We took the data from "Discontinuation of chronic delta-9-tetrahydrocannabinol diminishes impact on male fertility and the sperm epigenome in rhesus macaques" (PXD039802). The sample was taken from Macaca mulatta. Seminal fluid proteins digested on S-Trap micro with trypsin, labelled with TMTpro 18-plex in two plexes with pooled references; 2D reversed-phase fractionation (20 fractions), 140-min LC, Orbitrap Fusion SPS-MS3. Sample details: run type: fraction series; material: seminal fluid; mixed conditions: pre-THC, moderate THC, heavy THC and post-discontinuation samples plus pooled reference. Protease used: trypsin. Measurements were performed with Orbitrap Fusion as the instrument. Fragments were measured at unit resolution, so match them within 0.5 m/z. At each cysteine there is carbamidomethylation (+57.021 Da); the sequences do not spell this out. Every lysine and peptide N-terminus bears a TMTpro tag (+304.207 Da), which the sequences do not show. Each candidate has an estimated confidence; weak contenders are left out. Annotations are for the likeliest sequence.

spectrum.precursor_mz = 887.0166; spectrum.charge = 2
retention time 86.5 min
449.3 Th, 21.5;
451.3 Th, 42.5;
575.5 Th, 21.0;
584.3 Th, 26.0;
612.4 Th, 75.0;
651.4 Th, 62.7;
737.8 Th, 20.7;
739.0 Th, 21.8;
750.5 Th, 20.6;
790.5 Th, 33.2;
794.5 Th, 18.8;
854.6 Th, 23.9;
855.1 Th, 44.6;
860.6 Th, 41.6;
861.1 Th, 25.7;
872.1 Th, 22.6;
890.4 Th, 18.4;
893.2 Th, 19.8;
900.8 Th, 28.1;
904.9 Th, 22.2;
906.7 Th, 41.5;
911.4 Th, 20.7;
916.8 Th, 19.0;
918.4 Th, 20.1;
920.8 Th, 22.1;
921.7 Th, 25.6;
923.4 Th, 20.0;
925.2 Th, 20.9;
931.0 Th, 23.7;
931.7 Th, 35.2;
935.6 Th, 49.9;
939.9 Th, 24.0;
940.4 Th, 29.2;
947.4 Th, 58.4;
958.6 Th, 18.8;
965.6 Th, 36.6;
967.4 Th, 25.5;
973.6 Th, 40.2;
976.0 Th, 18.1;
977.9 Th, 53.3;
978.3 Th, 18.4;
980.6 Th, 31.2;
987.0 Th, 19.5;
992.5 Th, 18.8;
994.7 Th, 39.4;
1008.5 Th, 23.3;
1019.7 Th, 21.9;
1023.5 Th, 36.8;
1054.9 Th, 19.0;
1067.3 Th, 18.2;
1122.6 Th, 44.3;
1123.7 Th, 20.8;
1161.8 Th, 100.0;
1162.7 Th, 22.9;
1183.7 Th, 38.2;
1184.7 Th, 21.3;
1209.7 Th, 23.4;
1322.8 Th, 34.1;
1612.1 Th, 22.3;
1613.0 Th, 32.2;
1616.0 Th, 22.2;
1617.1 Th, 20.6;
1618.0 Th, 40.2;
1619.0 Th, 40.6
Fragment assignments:
* 449.3 = b2
* 451.3 = y1
* 584.3 = a3
* 612.4 = b3
* 651.4 = y3
* 750.5 = y4
* 1023.5 = b6
* 1122.6 = b7
* 1123.7 = b7 isotope
* 1161.8 = y7
* 1162.7 = y7 isotope
* 1209.7 = b8
* 1322.8 = b9
Peptide candidates:
1. GSYPWQVSLK (firm)
PTMs: only the fixed ones; Theoretical neutral mass: 1772.0118 Da; Error: +3.9 ppm; Order not fixed by the main ion series: G1-S2, P4-Q6